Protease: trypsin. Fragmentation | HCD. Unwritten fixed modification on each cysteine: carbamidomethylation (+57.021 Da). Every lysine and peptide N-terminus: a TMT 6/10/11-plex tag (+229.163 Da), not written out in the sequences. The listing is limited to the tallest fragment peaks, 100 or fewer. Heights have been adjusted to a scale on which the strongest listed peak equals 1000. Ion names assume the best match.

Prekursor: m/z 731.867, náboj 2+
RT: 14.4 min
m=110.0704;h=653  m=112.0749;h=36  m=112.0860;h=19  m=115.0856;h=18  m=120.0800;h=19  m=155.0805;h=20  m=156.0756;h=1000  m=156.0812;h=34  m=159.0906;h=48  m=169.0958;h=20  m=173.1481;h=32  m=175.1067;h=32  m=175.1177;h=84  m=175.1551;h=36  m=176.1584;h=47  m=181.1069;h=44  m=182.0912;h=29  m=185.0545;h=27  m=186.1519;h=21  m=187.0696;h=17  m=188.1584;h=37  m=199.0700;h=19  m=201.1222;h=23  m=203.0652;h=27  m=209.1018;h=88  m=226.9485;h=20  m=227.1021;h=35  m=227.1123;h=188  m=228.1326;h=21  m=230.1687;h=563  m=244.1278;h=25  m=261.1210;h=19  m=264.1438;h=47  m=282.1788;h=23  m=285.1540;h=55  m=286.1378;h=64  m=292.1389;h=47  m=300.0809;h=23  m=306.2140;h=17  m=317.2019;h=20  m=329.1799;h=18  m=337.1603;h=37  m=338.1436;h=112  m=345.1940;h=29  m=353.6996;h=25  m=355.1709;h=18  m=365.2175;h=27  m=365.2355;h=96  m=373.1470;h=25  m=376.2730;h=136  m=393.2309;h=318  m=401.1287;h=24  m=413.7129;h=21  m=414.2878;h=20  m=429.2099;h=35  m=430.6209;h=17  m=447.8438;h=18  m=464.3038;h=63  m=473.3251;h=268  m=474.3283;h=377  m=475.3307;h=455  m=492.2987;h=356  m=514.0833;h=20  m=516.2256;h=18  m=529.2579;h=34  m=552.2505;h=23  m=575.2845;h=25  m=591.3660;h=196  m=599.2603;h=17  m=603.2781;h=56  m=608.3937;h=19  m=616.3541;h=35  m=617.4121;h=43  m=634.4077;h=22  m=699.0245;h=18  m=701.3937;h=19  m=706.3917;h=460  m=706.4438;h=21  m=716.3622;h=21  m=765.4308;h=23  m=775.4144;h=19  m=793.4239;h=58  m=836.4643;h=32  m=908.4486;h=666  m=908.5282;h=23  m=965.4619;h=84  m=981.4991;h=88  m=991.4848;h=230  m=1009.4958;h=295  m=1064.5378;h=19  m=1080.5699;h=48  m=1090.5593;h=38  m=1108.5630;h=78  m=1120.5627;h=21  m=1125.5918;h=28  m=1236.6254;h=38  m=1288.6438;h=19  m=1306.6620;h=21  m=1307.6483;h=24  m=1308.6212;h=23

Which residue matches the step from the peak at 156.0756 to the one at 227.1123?
Gap of 71.0367 observed, consistent with residue mass 71.0371 for alanine (A).

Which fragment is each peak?
156.0756: y1 +H; 227.1123: y2 +A; 355.1709: y3 +Q; 393.2309: b1 +Y; 492.2987: b2 +V; 591.3660: b3 +V; 706.3917: b4 +D; 793.4239: b5 +S; 908.4486: b6 +D; 1009.4958: b7 +T; 1108.5630: b8 +V; 1236.6254: b9 +Q; 1307.6483: b10 +A; 209.1018: y2-H2O; 337.1603: y3-H2O; 338.1436: y3-NH3; 775.4144: b5-H2O; 991.4848: b7-H2O; 1090.5593: b8-H2O; 365.2355: a1; 464.3038: a2; 765.4308: a5; 981.4991: a7; 1080.5699: a8; 185.0545: int(DS-H2O); 201.1222: int(TV); 203.0652: int(DS); 228.1326: int(VQ); 329.1799: int(TVQ); 110.0704: imm H; 230.1687: tag ion

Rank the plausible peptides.
YVVDSDTVQAH (almost certain)